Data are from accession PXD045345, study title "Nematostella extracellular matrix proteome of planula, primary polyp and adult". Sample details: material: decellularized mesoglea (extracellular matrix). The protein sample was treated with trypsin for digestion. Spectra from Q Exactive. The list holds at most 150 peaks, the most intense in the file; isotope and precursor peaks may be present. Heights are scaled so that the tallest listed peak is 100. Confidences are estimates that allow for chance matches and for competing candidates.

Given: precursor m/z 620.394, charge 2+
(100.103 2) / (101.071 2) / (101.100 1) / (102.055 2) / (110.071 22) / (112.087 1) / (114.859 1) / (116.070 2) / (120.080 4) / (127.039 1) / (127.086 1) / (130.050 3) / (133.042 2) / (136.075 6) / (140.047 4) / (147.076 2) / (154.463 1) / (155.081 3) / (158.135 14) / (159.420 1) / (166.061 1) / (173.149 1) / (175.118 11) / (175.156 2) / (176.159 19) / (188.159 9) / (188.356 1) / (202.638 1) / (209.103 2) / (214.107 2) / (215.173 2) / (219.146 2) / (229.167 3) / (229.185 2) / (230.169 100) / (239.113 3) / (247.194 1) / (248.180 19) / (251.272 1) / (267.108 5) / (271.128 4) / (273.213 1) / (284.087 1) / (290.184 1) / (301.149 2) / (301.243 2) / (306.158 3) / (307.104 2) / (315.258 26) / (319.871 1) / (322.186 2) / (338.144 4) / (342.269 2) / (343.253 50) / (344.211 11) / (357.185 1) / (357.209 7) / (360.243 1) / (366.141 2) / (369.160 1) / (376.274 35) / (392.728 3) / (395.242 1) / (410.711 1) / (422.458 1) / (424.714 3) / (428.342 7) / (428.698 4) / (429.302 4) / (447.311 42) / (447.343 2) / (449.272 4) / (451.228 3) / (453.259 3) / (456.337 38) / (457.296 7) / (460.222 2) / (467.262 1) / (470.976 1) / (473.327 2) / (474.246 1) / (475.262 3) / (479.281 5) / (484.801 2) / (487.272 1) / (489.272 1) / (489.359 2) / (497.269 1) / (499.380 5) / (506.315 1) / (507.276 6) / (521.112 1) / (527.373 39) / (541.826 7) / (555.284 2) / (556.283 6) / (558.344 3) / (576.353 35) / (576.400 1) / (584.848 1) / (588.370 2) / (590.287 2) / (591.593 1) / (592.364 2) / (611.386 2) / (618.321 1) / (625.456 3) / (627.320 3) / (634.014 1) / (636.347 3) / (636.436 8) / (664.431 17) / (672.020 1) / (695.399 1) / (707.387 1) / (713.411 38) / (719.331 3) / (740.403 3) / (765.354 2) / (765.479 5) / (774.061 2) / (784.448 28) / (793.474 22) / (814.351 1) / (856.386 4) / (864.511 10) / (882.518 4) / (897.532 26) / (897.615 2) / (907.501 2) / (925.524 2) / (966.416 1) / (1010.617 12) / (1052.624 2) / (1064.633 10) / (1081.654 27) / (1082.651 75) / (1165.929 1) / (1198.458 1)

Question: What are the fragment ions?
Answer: 376.274 = y1 +K(+229.16); 447.311 = y2 +A; 576.353 = y3 +E; 713.411 = y4 +H; 357.209 = y4++; 784.448 = y5 +A; 392.728 = y5++; 897.532 = y6 +L; 449.272 = y6++; 343.253 = b1 +(+229.16)-L; 456.337 = b2 +L; 527.373 = b3 +A; 664.431 = b4 +H; 793.474 = b5 +E; 864.511 = b6 +A; 429.302 = y2-H2O; 558.344 = y3-H2O; 695.399 = y4-H2O; 315.258 = a1; 428.342 = a2; 499.380 = a3; 636.436 = a4; 765.479 = a5; 611.386 = prec-H2O++; 209.103 = int AH; 239.113 = int HE-CO; 267.108 = int HE; 322.186 = int LAH; 338.144 = int AHE; 451.228 = int LAHE; 102.055 = imm. E; 110.071 = imm. H; 230.169 = tag ion

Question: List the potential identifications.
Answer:
#1 (+229.16)-LLAHEAK(+229.16) - confident